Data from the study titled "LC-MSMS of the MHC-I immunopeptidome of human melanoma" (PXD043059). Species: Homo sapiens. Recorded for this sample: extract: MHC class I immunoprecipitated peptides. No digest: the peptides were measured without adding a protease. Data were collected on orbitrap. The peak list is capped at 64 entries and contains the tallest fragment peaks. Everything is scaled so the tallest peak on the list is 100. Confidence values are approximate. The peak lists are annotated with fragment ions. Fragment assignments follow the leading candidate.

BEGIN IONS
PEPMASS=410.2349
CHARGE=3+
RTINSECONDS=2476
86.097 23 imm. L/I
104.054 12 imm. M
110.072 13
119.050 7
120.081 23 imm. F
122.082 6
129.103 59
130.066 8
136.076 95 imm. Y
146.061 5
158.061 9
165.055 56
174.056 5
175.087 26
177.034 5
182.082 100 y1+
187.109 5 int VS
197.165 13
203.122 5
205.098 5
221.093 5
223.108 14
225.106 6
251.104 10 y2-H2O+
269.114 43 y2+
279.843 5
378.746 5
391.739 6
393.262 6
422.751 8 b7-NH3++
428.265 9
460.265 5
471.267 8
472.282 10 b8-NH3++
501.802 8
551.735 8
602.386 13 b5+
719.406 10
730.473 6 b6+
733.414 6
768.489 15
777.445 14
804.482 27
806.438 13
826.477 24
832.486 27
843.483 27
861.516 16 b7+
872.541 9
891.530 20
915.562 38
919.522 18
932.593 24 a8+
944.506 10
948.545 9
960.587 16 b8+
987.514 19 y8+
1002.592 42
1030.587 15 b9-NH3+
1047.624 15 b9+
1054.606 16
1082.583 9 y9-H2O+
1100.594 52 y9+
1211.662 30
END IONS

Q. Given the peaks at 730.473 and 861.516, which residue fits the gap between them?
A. The peaks are 131.043 apart, matching methionine (M) with residue mass 131.040.

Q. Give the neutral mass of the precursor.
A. 1227.683 Da, calculated as (m/z − 1.00728) × 3.

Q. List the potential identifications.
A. KLFRGKMVSY (confidence 99%)

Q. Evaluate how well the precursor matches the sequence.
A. The error is +2.5 ppm, given a calculated m/z of 410.2339.

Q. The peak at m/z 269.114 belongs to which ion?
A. What appears at m/z 269.114 is y2+, namely the last 2 residues (SY), charge 1+.

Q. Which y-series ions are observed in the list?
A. y1, y2, y8 and y9.

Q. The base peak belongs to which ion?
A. What appears at m/z 182.082 is y1+, namely the last residue (Y), charge 1+.